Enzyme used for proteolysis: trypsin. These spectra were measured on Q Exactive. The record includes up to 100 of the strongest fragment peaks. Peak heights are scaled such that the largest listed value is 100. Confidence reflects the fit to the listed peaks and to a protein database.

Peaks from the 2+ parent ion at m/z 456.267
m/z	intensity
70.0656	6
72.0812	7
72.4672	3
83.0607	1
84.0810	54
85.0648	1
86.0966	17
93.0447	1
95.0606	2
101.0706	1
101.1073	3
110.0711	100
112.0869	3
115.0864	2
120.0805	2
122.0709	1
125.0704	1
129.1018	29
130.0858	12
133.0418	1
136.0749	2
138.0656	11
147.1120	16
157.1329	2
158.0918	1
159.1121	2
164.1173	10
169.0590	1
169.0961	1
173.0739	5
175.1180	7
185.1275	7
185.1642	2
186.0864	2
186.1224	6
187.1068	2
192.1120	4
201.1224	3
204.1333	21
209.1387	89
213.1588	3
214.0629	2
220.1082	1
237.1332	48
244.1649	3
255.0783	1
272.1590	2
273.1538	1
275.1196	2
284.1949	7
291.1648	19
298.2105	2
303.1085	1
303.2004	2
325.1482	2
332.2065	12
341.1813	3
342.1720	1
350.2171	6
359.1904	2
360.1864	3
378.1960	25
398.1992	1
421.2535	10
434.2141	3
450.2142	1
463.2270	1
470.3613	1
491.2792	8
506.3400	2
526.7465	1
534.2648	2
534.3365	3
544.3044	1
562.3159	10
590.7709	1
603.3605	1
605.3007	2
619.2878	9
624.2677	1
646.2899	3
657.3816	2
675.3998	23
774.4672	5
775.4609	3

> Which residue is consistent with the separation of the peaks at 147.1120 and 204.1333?
Subtraction gives 57.0213, which matches the residue mass of glycine (G) (57.0215).

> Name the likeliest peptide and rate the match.
1. HVIAISSGK (0.99)

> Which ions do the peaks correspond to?
147.1120 = y1; 204.1333 = y2; 291.1648 = y3; 378.1960 = y4; 491.2792 = y5; 562.3159 = y6; 675.3998 = y7; 774.4672 = y8; 237.1332 = b2; 350.2171 = b3; 421.2535 = b4; 534.3365 = b5; 129.1018 = y1-H2O; 130.0858 = y1-NH3; 186.1224 = y2-H2O; 187.1068 = y2-NH3; 273.1538 = y3-H2O; 360.1864 = y4-H2O; 544.3044 = y6-H2O; 332.2065 = b3-H2O; 603.3605 = b6-H2O; 209.1387 = a2; 506.3400 = a5; 157.1329 = internal IA-CO; 185.1275 = internal IA; 185.1642 = internal VI-CO; 201.1224 = internal IS; 213.1588 = internal VI; 272.1590 = internal AIS; 284.1949 = internal VIA; 298.2105 = internal IAI; 359.1904 = internal AISS; 72.0812 = Imm-V; 84.0810 = Imm-K-NH3; 86.0966 = Imm-L/I; 101.1073 = Imm-K; 110.0711 = Imm-H

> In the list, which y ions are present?
y1, y2, y3, y4, y5, y6, y7 and y8.

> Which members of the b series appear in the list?
b2, b3, b4 and b5.